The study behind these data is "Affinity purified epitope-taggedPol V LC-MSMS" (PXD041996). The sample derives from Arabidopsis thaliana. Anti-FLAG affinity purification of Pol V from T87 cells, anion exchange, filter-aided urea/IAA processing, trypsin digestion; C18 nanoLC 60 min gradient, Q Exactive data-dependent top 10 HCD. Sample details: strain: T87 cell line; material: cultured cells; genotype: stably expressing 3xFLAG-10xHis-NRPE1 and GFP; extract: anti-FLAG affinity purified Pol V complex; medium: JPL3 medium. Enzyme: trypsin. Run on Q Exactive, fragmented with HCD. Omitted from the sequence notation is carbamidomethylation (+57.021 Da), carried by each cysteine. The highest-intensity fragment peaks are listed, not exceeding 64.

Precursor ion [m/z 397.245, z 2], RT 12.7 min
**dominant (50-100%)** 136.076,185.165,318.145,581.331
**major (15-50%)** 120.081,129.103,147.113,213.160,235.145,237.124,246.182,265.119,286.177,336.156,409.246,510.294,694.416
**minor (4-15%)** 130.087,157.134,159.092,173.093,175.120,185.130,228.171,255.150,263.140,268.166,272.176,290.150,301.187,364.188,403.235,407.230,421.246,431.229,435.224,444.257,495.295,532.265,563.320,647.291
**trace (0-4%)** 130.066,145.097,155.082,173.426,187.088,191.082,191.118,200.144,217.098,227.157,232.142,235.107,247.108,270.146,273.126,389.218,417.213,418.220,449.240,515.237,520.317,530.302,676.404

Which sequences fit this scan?
VLATYVK (99%)

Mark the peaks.
y1 (147.11); y2 (246.18); y3 (409.25); y4 (510.29); y5 (581.33); y6 (694.42); b2 (213.16); y1-18 (129.10); y1-17 (130.09); y2-18 (228.17); y5-18 (563.32); y6-18 (676.40); b5-18 (530.30); a2 (185.17); internal-AT-28 (145.10); internal-AT-18 (155.08); internal-LA-28 (157.13); internal-AT (173.09); internal-LA (185.13); internal-YV-28 (235.15); internal-TY-28 (237.12); internal-TY-18 (247.11); internal-YV (263.14); internal-TY (265.12); internal-LAT-18 (268.17); internal-LAT (286.18); internal-ATY-18 (318.15); internal-ATY (336.16); internal-TYV (364.19); internal-ATYV (435.22); internal-LATY (449.24); imm. Y (136.08)

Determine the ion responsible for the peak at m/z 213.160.
Identity of m/z 213.160: b2 - the first 2 residues (VL), charge 1+.